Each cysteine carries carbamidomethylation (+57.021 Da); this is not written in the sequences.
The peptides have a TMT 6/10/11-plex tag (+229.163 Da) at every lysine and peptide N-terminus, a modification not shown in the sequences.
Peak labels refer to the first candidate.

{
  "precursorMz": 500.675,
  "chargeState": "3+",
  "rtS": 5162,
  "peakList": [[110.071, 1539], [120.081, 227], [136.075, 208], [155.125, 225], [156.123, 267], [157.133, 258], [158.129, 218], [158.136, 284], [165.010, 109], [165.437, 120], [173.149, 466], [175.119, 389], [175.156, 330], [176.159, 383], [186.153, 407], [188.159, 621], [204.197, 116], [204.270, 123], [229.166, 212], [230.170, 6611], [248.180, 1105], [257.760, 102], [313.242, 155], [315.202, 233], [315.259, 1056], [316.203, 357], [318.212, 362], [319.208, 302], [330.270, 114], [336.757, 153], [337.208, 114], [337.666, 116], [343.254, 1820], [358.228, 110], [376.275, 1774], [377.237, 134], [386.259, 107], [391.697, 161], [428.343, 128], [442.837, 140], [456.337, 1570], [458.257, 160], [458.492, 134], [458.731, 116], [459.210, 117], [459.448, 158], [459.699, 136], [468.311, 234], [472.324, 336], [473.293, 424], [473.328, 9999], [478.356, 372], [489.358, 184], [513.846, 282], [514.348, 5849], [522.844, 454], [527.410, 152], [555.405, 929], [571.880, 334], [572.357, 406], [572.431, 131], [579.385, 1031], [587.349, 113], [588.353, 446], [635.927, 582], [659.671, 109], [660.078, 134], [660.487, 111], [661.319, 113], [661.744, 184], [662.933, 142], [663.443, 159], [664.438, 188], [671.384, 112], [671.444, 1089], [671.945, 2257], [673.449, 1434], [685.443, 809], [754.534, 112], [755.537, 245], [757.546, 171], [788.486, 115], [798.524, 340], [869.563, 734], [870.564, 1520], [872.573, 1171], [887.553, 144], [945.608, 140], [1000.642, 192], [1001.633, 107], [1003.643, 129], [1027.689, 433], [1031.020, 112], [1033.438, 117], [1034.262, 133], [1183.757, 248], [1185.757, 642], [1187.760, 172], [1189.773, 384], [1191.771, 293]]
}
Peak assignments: 376.275 -> y1 +K; 473.328 -> y2 +P; 588.353 -> y3 +D; 945.608 -> y4 +K; 522.844 -> y5++ +V; 579.385 -> y6++ +L; 343.254 -> b1 +L; 456.337 -> b2 +L; 555.405 -> b3 +V; 1027.689 -> b5 +KD; 514.348 -> b5++; 315.259 -> a1; 428.343 -> a2; 527.410 -> a3; 473.293 -> internal KD; 572.357 -> internal VKD; 685.443 -> internal LVKD; 230.170 -> intact tag
Rank 1: LLVKDPK
Reliability: almost certain
Other possibilities: -
Modified residues: only the fixed ones
Molecular formula: C62[13C]12H129N12[15N]3O16
Bonds covered: 6 of 6
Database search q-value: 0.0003
Stretches of unproven order: none

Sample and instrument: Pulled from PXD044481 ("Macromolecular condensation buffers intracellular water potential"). Sample species: Mus musculus. Recorded for this sample: material: primary lung fibroblasts; tmt channels: control, hypoosmotic, hyperosmotic, low temperature, high temperature (duplicates) mixed in one run. The sample was digested using trypsin. Measured on Q Exactive (HCD).